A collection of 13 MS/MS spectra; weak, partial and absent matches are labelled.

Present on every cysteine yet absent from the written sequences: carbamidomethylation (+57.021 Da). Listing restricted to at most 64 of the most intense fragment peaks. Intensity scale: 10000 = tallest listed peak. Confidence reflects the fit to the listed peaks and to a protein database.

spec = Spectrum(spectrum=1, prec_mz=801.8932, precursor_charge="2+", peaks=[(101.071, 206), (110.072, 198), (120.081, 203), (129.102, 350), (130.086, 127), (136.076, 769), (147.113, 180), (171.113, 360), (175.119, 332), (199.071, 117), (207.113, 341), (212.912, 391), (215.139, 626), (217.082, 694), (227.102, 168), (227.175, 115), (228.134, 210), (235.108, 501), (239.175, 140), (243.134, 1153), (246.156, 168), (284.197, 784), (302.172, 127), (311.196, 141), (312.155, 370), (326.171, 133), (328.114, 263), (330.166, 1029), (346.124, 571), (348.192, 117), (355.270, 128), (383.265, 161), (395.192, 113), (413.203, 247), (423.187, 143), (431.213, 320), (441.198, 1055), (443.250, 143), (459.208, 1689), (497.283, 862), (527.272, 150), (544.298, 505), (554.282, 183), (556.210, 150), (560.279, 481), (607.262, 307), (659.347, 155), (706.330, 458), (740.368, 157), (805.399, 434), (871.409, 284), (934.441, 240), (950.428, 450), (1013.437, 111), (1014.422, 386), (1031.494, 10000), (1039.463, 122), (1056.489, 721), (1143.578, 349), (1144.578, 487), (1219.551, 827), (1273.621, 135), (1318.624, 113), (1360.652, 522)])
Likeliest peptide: IESEIPEVVNCSAR, 99%
Fragment annotation:
175.119 → y1
246.156 → y2
607.262 → y5
706.330 → y6
805.399 → y7
934.441 → y8
1031.494 → y9
1144.578 → y10
1273.621 → y11
1360.652 → y12
243.134 → b2
330.166 → b3
459.208 → b4
312.155 → b3-H2O
441.198 → b4-H2O
554.282 → b5-H2O
215.139 → a2
302.172 → a3
431.213 → a4
199.071 → internal-ES-H2O
217.082 → internal-ES
227.102 → internal-PE
326.171 → internal-PEV
328.114 → internal-ESE-H2O
346.124 → internal-ESE

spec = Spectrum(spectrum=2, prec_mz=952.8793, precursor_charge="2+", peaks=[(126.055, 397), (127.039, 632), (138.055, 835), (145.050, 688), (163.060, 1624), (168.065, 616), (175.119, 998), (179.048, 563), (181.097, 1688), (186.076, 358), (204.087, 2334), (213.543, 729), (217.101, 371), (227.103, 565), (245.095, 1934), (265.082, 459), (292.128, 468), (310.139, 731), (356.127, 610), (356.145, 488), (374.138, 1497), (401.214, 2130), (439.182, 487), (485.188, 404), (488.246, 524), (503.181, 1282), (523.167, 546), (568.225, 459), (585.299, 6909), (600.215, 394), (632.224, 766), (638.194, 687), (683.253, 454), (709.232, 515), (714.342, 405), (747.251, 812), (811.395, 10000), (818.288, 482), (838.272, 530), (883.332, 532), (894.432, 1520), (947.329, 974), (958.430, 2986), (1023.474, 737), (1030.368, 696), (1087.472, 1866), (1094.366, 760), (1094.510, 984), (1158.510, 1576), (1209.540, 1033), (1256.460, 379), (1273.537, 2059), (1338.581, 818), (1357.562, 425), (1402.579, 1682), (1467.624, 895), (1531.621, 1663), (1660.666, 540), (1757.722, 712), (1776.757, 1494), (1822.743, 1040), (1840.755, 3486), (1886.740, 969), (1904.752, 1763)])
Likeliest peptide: M[+15.9949]PEEEDAEM[+15.9949]PEPSPER, 99%
Fragment annotation:
175.119 → y1
401.214 → y3
488.246 → y4
585.299 → y5
714.342 → y6
811.395 → y7
958.430 → y8
1087.472 → y9
1158.510 → y10
1273.537 → y11
1402.579 → y12
1531.621 → y13
1660.666 → y14
1757.722 → y15
245.095 → b2
374.138 → b3
503.181 → b4
632.224 → b5
747.251 → b6
818.288 → b7
947.329 → b8
1094.366 → b9
894.432 → y8-CH4SO
1023.474 → y9-CH4SO
1094.510 → y10-CH4SO
1209.540 → y11-CH4SO
1338.581 → y12-CH4SO
1467.624 → y13-CH4SO
181.097 → b2-CH4SO
310.139 → b3-CH4SO
356.127 → b3-H2O
439.182 → b4-CH4SO
568.225 → b5-CH4SO
683.253 → b6-CH4SO
883.332 → b8-CH4SO
1030.368 → b9-CH4SO
1256.460 → b11-CH4SO
217.101 → a2
1904.752 → parent
227.103 → internal-PE
356.145 → internal-PEE
485.188 → internal-PEEE
600.215 → internal-PEEED

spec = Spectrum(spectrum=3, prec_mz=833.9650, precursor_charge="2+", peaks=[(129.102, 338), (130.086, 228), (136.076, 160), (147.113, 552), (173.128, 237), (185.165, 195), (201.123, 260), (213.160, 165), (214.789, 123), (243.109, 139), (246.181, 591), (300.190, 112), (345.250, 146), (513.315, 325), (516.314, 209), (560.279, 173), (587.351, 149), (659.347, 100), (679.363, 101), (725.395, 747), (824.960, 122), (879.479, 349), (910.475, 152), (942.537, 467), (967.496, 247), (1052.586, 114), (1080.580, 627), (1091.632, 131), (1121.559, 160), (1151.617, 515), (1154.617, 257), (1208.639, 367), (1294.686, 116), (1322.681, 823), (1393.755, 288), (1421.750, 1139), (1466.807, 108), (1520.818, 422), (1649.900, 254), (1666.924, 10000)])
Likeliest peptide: SIVGRPDGGAGLAGNVVK, 99%
Fragment annotation:
147.113 → y1
246.181 → y2
345.250 → y3
516.314 → y5
587.351 → y6
942.537 → y11
1154.617 → y13
1466.807 → y16
201.123 → b2
300.190 → b3
513.315 → b5
725.395 → b7
910.475 → b10
967.496 → b11
1080.580 → b12
1151.617 → b13
1208.639 → b14
1322.681 → b15
1421.750 → b16
1520.818 → b17
129.102 → y1-H2O
130.086 → y1-NH3
173.128 → a2
1052.586 → a12
1294.686 → a15
1393.755 → a16
824.960 → parent-H2O(2+)
1666.924 → parent
185.165 → internal-IV-CO
213.160 → internal-IV
243.109 → internal-AGN

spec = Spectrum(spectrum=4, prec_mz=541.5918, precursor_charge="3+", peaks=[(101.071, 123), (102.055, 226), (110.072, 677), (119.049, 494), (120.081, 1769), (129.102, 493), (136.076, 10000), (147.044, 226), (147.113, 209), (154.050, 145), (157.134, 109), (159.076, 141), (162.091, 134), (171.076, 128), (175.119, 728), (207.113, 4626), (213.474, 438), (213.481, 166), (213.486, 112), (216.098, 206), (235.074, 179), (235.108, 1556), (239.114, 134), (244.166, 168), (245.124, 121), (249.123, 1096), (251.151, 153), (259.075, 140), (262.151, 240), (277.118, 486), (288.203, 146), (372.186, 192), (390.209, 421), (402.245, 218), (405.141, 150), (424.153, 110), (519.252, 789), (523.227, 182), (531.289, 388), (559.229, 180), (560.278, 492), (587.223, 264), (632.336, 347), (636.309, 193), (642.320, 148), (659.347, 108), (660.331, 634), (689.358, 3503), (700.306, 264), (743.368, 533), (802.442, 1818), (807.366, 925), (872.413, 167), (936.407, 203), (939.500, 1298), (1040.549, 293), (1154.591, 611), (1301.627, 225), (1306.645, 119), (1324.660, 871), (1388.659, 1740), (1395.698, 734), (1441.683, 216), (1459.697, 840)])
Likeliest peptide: YASM[+15.9949]NTHLGIEQSR, 99%
Fragment annotation:
175.119 → y1
262.151 → y2
390.209 → y3
519.252 → y4
632.336 → y5
689.358 → y6
802.442 → y7
939.500 → y8
1040.549 → y9
1154.591 → y10
1301.627 → y11
1388.659 → y12
1459.697 → y13
235.108 → b2
245.124 → y2-NH3
1324.660 → y12-CH4SO
1395.698 → y13-CH4SO
1441.683 → y13-H2O
207.113 → a2
159.076 → internal-AS
216.098 → internal-NT
235.074 → internal-SM[+15.9949]
239.114 → internal-TH
251.151 → internal-HL
101.071 → imm. Q
102.055 → imm. E
110.072 → imm. H
136.076 → imm. Y

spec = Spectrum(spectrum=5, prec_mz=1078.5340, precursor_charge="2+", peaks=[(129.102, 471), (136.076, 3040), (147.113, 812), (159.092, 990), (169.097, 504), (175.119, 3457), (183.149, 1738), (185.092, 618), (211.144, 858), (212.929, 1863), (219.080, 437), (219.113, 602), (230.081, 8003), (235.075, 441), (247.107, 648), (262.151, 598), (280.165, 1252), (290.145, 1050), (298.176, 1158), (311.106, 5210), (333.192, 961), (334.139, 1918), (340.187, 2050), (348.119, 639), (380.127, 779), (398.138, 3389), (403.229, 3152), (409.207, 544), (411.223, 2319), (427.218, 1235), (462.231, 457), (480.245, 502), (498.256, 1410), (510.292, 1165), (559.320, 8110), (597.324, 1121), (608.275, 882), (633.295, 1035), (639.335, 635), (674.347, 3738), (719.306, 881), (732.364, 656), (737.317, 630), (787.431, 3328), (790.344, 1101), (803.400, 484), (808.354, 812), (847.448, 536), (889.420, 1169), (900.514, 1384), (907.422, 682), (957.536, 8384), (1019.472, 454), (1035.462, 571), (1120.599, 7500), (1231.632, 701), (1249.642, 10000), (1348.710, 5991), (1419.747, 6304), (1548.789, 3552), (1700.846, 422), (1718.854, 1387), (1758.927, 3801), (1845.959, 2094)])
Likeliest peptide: YM[+15.9949]SPIEAVEYGLIDGVIDR, 99%
Fragment annotation:
175.119 → y1
290.145 → y2
403.229 → y3
559.320 → y5
674.347 → y6
787.431 → y7
900.514 → y8
957.536 → y9
1120.599 → y10
1249.642 → y11
1348.710 → y12
1419.747 → y13
1548.789 → y14
1758.927 → y16
1845.959 → y17
311.106 → b2
398.138 → b3
608.275 → b5
737.317 → b6
808.354 → b7
907.422 → b8
1231.632 → y11-H2O
247.107 → b2-CH4SO
334.139 → b3-CH4SO
380.127 → b3-H2O
719.306 → b6-H2O
790.344 → b7-H2O
889.420 → b8-H2O
183.149 → internal-PI-CO
185.092 → internal-SP
211.144 → internal-PI
235.075 → internal-M[+15.9949]S
280.165 → internal-SPI-H2O
298.176 → internal-SPI
340.187 → internal-PIE
411.223 → internal-PIEA
427.218 → internal-SPIE
510.292 → internal-PIEAV
639.335 → internal-PIEAVE
136.076 → imm. Y

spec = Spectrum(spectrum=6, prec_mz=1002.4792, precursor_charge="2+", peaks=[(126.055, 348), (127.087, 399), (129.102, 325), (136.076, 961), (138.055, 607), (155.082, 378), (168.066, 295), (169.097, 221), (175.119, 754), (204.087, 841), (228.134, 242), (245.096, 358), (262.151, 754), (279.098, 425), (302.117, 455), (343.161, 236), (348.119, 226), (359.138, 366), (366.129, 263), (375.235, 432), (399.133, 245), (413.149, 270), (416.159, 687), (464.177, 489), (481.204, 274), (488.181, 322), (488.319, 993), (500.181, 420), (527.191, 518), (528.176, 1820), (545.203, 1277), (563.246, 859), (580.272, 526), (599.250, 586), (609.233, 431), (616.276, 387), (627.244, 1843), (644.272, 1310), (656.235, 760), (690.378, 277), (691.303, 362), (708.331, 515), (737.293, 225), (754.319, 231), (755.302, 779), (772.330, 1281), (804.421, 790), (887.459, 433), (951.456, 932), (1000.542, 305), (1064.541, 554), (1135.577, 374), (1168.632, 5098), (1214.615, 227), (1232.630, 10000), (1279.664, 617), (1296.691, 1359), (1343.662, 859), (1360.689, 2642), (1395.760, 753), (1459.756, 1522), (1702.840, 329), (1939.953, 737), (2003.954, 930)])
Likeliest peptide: GPM[+15.9949]NEVQPALM[+15.9949]NSDLLSR, 99%
Fragment annotation:
175.119 → y1
262.151 → y2
375.235 → y3
488.319 → y4
690.378 → y6
804.421 → y7
951.456 → y8
1064.541 → y9
1135.577 → y10
1232.630 → y11
1360.689 → y12
1459.756 → y13
1702.840 → y15
155.082 → b2
302.117 → b3
416.159 → b4
545.203 → b5
644.272 → b6
772.330 → b7
887.459 → y8-CH4SO
1000.542 → y9-CH4SO
1168.632 → y11-CH4SO
1214.615 → y11-H2O
1296.691 → y12-CH4SO
1343.662 → y12-NH3
1395.760 → y13-CH4SO
399.133 → b4-NH3
481.204 → b5-CH4SO
527.191 → b5-H2O
528.176 → b5-NH3
580.272 → b6-CH4SO
627.244 → b6-NH3
708.331 → b7-CH4SO
754.319 → b7-H2O
755.302 → b7-NH3
127.087 → a2
616.276 → a6
2003.954 → parent
169.097 → internal-PA
228.134 → internal-VQ
245.096 → internal-PM[+15.9949]
343.161 → internal-NEV
359.138 → internal-PM[+15.9949]N
488.181 → internal-PM[+15.9949]NE

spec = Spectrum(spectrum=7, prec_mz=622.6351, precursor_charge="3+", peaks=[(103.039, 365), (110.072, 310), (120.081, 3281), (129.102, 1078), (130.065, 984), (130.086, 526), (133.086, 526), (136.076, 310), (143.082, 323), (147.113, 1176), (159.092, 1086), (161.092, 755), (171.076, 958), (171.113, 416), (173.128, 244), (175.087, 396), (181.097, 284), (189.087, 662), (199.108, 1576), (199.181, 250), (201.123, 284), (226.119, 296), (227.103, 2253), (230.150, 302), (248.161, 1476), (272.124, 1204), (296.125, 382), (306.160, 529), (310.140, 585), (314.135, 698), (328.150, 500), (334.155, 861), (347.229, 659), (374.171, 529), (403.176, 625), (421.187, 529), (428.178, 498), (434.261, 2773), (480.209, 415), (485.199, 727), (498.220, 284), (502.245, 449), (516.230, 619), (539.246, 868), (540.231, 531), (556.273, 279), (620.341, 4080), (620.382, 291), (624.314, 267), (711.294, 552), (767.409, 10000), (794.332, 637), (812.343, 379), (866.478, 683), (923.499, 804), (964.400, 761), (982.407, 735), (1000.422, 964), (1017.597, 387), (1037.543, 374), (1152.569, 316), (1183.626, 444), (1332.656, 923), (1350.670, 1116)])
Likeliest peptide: TSTPEPTDNGVFWSVTK, 99%
Fragment annotation:
147.113 → y1
248.161 → y2
347.229 → y3
434.261 → y4
620.341 → y5
767.409 → y6
866.478 → y7
923.499 → y8
1037.543 → y9
1152.569 → y10
1350.670 → y12
189.087 → b2
516.230 → b5
1000.422 → b10
129.102 → y1-H2O
130.086 → y1-NH3
230.150 → y2-H2O
1332.656 → y12-H2O
171.076 → b2-H2O
272.124 → b3-H2O
498.220 → b5-H2O
982.407 → b10-H2O
161.092 → a2
171.113 → internal-TP-CO
173.128 → internal-VT-CO
181.097 → internal-TP-H2O
199.108 → internal-TP
201.123 → internal-VT
227.103 → internal-PE
296.125 → internal-PTD-H2O
306.160 → internal-FW-CO
310.140 → internal-TPE-H2O
314.135 → internal-PTD
328.150 → internal-TPE
334.155 → internal-FW
403.176 → internal-FWS-H2O
421.187 → internal-FWS
428.178 → internal-PTDN
485.199 → internal-PTDNG
540.231 → internal-PEPTD
120.081 → imm. F
159.092 → imm. W

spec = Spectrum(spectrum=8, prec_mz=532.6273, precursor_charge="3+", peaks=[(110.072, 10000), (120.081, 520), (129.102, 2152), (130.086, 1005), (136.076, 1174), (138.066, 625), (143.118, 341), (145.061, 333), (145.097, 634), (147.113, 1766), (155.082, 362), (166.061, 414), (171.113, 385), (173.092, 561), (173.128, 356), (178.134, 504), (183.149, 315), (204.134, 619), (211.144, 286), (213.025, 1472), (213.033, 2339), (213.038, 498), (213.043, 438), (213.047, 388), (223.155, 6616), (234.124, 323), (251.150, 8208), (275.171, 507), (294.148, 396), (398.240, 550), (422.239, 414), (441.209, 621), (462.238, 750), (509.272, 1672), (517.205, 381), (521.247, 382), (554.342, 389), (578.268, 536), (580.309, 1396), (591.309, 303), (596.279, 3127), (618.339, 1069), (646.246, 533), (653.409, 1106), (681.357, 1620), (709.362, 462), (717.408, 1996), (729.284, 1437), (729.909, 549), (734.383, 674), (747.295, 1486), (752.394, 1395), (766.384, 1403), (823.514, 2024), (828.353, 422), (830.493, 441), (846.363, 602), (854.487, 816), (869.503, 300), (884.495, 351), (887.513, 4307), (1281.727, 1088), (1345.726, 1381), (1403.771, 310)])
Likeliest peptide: HLGSGSGLGLVRPAM[+15.9949]K, 99%
Fragment annotation:
147.113 → y1
294.148 → y2
462.238 → y4
618.339 → y5
717.408 → y6
830.493 → y7
887.513 → y8
1345.726 → y14
729.909 → y15(2+)
251.150 → b2
596.279 → b7
709.362 → b8
766.384 → b9
129.102 → y1-H2O
130.086 → y1-NH3
398.240 → y4-CH4SO
554.342 → y5-CH4SO
653.409 → y6-CH4SO
823.514 → y8-CH4SO
1281.727 → y14-CH4SO
521.247 → b6-H2O
578.268 → b7-H2O
223.155 → a2
143.118 → internal-LG-CO
145.061 → internal-GS
171.113 → internal-LG
110.072 → imm. H

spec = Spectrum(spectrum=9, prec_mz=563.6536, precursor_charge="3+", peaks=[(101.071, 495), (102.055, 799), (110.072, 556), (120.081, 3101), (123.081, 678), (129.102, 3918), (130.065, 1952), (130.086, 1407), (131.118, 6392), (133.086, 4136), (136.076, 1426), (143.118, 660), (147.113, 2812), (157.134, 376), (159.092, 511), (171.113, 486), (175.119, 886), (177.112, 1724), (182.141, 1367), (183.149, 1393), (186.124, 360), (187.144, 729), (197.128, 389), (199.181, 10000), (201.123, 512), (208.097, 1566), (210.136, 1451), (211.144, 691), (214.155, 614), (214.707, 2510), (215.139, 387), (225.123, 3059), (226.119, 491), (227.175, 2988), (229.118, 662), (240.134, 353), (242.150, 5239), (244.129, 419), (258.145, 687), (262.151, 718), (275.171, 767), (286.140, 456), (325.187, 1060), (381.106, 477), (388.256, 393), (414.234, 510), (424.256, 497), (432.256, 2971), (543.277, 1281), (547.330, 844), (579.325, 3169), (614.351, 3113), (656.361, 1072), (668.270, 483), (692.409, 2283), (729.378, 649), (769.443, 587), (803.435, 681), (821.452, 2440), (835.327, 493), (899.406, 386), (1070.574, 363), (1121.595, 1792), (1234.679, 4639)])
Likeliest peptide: VAANVIGDALRIYASR, 40%
Fragment annotation:
175.119 → y1
262.151 → y2
1234.679 → y11
171.113 → b2
242.150 → b3
143.118 → a2
214.155 → a3
136.076 → imm. Y

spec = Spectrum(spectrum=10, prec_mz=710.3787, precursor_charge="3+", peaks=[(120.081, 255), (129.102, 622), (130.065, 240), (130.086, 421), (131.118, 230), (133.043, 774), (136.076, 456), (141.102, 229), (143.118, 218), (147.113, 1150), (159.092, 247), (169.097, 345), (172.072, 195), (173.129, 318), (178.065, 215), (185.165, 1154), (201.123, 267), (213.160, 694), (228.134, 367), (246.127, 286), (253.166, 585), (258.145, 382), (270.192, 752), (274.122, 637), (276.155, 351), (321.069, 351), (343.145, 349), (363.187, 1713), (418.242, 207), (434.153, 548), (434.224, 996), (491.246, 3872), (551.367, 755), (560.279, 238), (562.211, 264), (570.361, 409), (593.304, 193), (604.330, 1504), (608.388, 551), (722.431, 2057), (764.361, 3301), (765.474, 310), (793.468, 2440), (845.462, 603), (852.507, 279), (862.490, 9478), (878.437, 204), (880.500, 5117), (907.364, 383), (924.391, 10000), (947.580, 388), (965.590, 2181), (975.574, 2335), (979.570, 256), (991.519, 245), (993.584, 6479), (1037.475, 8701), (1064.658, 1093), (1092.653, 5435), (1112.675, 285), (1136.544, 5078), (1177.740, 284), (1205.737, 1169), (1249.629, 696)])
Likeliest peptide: IRPALGNASIVICCIGASEK, 99%
Fragment annotation:
147.113 → y1
276.155 → y2
363.187 → y3
434.224 → y4
491.246 → y5
246.127 → y5(2+)
604.330 → y6
764.361 → y7
924.391 → y8
1037.475 → y9
1136.544 → y10
1249.629 → y11
270.192 → b2
551.367 → b5
608.388 → b6
722.431 → b7
793.468 → b8
880.500 → b9
993.584 → b10
1092.653 → b11
1205.737 → b12
129.102 → y1-H2O
130.086 → y1-NH3
258.145 → y2-H2O
907.364 → y8-NH3
253.166 → b2-NH3
862.490 → b9-H2O
975.574 → b10-H2O
765.474 → a8
852.507 → a9
965.590 → a10
1064.658 → a11
1177.740 → a12
141.102 → internal-PA-CO
169.097 → internal-PA
172.072 → internal-GN
173.129 → internal-SI-CO
185.165 → internal-IV-CO
201.123 → internal-SI
213.160 → internal-IV
274.122 → internal-IC
321.069 → internal-CC
434.153 → internal-ICC
133.043 → imm. C(cam)

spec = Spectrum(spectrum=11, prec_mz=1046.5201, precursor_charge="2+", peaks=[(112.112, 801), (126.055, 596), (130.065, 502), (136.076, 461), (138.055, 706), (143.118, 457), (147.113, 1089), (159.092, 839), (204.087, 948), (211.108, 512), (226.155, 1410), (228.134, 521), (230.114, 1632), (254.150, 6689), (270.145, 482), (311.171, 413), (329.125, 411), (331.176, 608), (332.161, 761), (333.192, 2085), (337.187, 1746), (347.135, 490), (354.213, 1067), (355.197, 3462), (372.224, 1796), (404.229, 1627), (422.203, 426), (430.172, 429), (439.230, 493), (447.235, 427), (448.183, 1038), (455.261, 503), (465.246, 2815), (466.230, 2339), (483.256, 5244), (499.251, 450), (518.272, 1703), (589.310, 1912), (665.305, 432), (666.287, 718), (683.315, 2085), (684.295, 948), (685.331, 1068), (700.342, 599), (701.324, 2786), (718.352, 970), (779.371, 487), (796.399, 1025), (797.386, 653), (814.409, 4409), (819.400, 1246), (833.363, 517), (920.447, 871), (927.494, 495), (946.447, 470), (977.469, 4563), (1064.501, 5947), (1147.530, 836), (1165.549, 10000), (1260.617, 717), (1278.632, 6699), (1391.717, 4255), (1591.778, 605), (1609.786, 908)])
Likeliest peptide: no reliable match

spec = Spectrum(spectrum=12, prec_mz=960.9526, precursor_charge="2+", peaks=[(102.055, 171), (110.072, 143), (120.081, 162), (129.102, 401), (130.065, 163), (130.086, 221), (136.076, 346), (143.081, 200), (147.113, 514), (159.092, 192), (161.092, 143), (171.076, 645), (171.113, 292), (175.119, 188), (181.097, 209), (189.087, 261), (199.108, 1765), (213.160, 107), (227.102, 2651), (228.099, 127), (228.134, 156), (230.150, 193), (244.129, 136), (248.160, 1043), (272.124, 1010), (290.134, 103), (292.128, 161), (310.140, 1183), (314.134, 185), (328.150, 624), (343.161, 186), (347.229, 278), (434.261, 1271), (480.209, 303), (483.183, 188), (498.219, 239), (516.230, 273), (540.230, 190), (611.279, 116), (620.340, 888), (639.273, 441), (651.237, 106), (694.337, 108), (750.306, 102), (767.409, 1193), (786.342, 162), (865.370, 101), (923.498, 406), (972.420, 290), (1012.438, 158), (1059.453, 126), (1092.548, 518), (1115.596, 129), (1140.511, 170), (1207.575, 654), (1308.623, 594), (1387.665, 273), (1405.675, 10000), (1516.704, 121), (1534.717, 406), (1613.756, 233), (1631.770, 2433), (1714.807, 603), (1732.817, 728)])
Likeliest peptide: not identified

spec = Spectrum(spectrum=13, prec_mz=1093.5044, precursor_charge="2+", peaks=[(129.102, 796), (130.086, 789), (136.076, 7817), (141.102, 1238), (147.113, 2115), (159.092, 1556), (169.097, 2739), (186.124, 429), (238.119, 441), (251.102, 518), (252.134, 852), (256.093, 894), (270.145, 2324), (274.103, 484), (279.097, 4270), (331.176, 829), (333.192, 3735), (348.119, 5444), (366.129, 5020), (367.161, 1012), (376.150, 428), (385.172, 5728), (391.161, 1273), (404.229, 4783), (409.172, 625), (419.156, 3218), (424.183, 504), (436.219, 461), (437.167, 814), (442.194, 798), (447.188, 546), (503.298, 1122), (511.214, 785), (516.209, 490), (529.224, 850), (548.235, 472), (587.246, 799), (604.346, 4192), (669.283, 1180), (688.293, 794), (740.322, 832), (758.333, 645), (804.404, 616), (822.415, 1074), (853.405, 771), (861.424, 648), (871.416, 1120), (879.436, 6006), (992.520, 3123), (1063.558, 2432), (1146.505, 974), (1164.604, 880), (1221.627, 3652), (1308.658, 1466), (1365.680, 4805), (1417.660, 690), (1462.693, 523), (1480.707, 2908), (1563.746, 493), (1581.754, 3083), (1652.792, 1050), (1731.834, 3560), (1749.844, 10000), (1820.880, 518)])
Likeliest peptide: not identified

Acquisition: Biological source: Nicotiana benthamiana. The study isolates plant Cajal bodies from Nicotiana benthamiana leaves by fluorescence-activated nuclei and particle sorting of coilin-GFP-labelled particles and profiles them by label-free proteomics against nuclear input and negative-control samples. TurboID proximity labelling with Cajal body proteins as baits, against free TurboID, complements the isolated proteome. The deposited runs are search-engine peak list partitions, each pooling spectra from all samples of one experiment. Formaldehyde-fixed leaves; FANS then FAPS of CoilinA-GFP particles, ultracentrifugation; or TurboID biotin labelling with streptavidin enrichment. SDS-PAGE in-gel digestion, C18 StageTips; nanoLC-MS/MS on Exploris 480 (top20 HCD) or Q Exactive HF (top7). Proteins were subjected to digestion with trypsin. The peak lists were processed by MaxQuant, which moves fragments of known charge to their 1+ m/z.